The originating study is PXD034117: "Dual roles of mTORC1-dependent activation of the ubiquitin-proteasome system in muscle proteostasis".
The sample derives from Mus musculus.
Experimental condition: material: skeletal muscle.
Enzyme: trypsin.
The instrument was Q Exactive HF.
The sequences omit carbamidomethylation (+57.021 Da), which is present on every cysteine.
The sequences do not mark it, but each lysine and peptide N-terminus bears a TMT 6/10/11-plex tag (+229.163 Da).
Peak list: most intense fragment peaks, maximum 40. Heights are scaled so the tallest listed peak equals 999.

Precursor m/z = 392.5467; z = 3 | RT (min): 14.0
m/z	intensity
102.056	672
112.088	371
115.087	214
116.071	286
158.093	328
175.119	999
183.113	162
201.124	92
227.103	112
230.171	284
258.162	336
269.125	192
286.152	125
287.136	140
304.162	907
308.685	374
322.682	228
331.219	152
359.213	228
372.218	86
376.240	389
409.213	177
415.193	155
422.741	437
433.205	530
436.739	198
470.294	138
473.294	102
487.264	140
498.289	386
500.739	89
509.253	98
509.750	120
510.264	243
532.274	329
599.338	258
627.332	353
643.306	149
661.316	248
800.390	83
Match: EREVEER
Probability correct: 99%
PTMs: only the fixed ones; Elemental formula: C45[13C]4H83N14[15N]O18; Calculated mass: 1174.6145 Da; Mass error: +3.2 ppm; Cleavages seen: 6 of 6; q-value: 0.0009; Protein match: Eukaryotic translation initiation factor 4B (Eif4b, Q8BGD9); Protein's organism: Mus musculus
Peaks accounted for: {"y1": 175.119, "y2": 304.162, "y3": 433.205, "y4": 532.274, "y5": 661.316, "y6++": 409.213, "b1": 359.213, "b2++": 258.162, "b3++": 322.682, "b4++": 372.218, "b5++": 436.739, "y1-NH3": 158.093, "y2-H2O": 286.152, "y2-NH3": 287.136, "y3-H2O": 415.193, "y5-H2O": 643.306, "y6-NH3": 800.390, "b2-NH3": 498.289, "b3-NH3": 627.332, "a1": 331.219, "imm. E": 102.056, "imm. R-NH3": 112.088, "tag ion": 230.171}